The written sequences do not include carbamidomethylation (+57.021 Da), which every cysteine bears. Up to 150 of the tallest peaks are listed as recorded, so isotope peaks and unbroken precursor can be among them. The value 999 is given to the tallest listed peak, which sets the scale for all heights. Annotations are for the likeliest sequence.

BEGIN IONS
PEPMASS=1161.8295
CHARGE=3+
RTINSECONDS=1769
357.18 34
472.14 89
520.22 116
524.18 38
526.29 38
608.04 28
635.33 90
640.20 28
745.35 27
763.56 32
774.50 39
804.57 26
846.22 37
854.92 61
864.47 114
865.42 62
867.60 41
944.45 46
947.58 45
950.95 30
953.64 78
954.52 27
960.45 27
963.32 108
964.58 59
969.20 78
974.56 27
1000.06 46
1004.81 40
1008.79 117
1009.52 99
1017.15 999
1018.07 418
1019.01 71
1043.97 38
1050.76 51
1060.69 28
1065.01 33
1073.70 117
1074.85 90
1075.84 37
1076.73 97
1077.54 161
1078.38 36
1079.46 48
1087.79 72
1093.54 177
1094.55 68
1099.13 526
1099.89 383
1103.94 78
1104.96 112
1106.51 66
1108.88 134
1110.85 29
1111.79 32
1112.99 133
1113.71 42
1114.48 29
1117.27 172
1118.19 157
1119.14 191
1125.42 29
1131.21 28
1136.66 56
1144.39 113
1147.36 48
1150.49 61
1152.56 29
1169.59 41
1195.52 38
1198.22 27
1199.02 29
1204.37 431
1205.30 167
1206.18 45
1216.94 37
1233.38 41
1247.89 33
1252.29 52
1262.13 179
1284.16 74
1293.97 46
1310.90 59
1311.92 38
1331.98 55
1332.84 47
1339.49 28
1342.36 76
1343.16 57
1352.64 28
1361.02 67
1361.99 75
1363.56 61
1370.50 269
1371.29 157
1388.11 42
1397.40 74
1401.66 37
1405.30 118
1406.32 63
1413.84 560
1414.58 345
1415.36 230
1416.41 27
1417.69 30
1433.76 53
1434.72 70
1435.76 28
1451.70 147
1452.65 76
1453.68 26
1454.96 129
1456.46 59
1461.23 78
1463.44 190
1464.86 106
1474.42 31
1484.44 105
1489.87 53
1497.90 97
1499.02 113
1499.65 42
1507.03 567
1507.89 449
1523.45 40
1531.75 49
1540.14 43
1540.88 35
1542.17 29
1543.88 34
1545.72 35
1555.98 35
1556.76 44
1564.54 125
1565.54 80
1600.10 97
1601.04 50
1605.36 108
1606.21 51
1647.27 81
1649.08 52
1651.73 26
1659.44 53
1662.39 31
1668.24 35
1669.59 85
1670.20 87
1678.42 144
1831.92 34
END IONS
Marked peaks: 520.22 (y4), 635.33 (y5), 864.47 (y7), 963.32 (y8), 1076.73 (y9), 1017.15 (y17++), 1073.70 (y18++), 1117.27 (y19++), 1370.50 (y24++), 1413.84 (y25++), 1463.44 (y26++), 1507.03 (y27++), 1564.54 (y28++), 1600.10 (y29++), 1099.13 (y30+++), 357.18 (b4), 472.14 (b5), 1077.54 (b11), 1451.70 (b15), 1669.59 (b31++), 1204.37 (y21++ or b23++), 865.42 (y7 isotope), 1078.38 (b11 isotope), 1452.65 (b15 isotope)
ID: MGPADSVSGCDSSSLPNNCGNYHLVTKDDEEK
Posterior probability: 0.99
Competing matches: n/a
PTMs: only the fixed ones; Molecular formula: C140H219N41O57S3; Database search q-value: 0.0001; From protein: TRUD domain-containing protein (Tb11.02.3800, Q385G9); Location: 411-442; Organism: Trypanosoma brucei; Neutral mass: 3482.467 Da; Order not fixed by the main ion series: M1-G2, G9-D11, P16-H23, T26-K27, D29-E31

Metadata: The sample was prepared from Trypanosoma brucei brucei TREU927. Experimental condition: strain: TREU927; material: affinity-purified mitoribosomal small subunit assembly intermediate. The protein sample was treated with trypsin for digestion. The mass spectrometer used for acquisition was LTQ Orbitrap Elite. Fragment tolerance: 0.5 m/z.